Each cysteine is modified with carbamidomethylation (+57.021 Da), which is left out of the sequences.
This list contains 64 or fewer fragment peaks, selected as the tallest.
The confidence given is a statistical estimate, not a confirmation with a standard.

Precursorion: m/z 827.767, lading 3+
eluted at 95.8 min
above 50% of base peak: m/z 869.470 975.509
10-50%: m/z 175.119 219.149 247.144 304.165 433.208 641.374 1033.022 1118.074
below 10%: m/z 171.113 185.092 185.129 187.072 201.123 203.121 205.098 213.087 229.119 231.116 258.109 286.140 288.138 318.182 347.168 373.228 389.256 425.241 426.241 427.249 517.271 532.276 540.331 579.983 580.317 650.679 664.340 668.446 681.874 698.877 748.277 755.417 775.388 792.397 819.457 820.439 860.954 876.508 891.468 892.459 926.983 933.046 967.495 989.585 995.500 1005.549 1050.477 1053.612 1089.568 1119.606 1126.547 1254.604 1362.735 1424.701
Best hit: VFGLDPDPMLNAEEREPLGLIR, 90%
Modified residues: none
Intensity explained: 72%
Backbone bonds with an ion: 10 of 21
From protein: Putative endonuclease Z1 domain-containing protein (MXAN_3602, Q1D6D3)
Observed mass: 2480.279 Da
Order not shown by the fragments: V1-F2, P8-M9, N11-E16, P17-I21
Fragment ions: 175.119 = y1; 668.446 = y6; 698.877 = y12 2+; 755.417 = y13 2+; 869.470 = y15 2+; 926.983 = y16 2+; 975.509 = y17 2+; 1033.022 = y18 2+; 1089.568 = y19 2+; 1118.074 = y20 2+; 247.144 = b2; 304.165 = b3; 532.276 = b5; 860.954 = y15-NH3 2+; 219.149 = a2; 171.113 = internal-GL; 185.092 = internal-DP-CO; 201.123 = internal-LD-CO; 205.098 = internal-FG; 213.087 = internal-DP; 229.119 = internal-LD; 286.140 = internal-GLD; 318.182 = internal-FGL; 433.208 = internal-FGLD

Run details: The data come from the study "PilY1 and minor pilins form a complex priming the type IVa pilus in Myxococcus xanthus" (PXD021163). Origin (species): Myxococcus xanthus DK 1622. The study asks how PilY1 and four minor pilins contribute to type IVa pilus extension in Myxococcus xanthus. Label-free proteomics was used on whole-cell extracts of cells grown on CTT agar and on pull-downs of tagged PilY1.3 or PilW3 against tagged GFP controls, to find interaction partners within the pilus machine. Sample details: strain: DK1622 derivative. The digest was prepared with trypsin. Instrument = Q Exactive.